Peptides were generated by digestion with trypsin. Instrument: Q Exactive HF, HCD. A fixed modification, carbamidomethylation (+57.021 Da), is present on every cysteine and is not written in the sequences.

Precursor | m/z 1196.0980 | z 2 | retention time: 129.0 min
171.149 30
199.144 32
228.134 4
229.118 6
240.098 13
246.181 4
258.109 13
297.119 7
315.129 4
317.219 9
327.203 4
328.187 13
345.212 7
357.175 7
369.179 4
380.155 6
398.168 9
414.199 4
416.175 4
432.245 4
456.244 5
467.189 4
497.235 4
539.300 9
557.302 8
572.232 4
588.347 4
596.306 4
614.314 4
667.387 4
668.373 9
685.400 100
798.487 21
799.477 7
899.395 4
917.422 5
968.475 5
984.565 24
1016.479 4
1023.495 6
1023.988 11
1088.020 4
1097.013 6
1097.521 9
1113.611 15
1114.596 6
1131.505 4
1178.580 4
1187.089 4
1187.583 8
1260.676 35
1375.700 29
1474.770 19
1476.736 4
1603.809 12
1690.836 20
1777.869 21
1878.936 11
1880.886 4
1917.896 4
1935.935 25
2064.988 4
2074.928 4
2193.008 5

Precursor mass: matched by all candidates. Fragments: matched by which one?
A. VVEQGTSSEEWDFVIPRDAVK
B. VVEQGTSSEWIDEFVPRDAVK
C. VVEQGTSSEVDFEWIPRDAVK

Answer: C
The matched b and y ions number 20 for A, 19 for B and 25 for C.

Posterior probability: 99%
Identified fragments: 171.149 a(2), 199.144 b(2), 229.118 internal VE, 240.098 internal EQ-H2O, 246.181 y(2), 258.109 internal EQ, 297.119 internal EQG-H2O, 315.129 internal EQG, 317.219 y(3), 328.187 b(3), 357.175 internal VEQ, 414.199 internal VEQG, 416.175 internal EQGT, 432.245 y(4), 456.244 b(4), 588.347 y(5), 596.306 b(6)-H2O, 614.314 b(6), 667.387 y(6)-H2O, 668.373 y(6)-NH3, 685.400 y(6), 798.487 y(7), 917.422 b(9), 968.475 y(17)++, 984.565 y(8), 1016.479 b(10), 1023.495 y(18)-H2O++, 1023.988 y(18)-NH3++, 1088.020 y(19)-H2O++, 1097.013 y(19)++, 1097.521 y(19)++ isotope, 1113.611 y(9), 1131.505 b(11), 1187.089 p-H2O++, 1187.583 p-NH3++, 1260.676 y(10), 1375.700 y(11), 1474.770 y(12), 1603.809 y(13), 1690.836 y(14), 1777.869 y(15), 1878.936 y(16), 1935.935 y(17)